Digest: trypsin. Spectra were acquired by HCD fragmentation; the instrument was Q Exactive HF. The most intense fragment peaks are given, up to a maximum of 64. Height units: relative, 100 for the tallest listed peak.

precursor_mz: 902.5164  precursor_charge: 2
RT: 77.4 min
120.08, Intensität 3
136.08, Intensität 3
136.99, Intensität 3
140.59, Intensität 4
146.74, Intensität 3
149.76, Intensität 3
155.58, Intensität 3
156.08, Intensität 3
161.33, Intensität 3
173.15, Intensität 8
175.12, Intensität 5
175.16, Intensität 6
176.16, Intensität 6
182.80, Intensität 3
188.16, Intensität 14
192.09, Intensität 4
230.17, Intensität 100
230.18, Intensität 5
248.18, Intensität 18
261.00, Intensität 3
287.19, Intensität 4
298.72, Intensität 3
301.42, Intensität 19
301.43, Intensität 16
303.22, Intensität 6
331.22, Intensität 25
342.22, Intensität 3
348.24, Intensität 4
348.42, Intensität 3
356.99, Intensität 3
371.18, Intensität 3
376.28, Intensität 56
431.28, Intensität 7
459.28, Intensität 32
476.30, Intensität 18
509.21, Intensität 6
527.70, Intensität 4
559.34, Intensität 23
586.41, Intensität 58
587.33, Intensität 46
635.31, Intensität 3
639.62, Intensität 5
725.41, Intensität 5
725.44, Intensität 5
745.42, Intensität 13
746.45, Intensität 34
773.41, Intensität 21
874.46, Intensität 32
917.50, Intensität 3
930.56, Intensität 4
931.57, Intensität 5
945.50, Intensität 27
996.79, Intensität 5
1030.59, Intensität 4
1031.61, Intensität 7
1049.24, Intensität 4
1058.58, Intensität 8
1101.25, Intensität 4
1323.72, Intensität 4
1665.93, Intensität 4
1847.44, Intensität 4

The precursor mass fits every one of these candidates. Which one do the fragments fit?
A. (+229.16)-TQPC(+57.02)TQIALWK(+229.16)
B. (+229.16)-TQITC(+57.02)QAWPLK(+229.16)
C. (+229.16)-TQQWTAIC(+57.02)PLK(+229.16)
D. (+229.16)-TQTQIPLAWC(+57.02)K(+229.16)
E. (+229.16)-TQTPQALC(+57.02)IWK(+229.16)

The answer is C. Tally of matched b and y ions: 3 for A, 4 for B, 12 for C, 3 for D and 3 for E.

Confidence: 99%
Peak identities: 230.17 cleaved tag | 303.22 a1+ | 331.22 b1+ | 371.18 internal IC(+57.02)P | 376.28 y1+ | 431.28 a2+ | 459.28 b2+ | 559.34 a3+ | 586.41 y3+ | 587.33 b3+ | 745.42 a4+ | 746.45 y4+ | 773.41 b4+ | 874.46 b5+ | 917.50 a6+ | 930.56 y6+ | 945.50 b6+ | 1030.59 a7+ | 1031.61 y7+ | 1058.58 b7+